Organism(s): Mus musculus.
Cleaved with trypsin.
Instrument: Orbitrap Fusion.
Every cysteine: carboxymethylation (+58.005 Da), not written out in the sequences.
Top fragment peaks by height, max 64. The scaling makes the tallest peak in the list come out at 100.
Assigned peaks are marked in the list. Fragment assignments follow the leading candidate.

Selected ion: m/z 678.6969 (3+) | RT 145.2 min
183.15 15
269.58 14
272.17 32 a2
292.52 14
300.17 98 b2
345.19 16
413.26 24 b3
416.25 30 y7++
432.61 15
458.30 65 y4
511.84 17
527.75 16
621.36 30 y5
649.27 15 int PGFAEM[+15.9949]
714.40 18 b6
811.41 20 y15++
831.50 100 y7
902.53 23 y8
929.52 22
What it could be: {"LWIPGFAEM[+15.9949]AAPLYPLTK": "90%"}
Mods: oxidation on M9
Monoisotopic mass: 2033.0696 Da
Precursor mass error: -0.4 ppm
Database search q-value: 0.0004
Precursor neutral mass: 2033.069 Da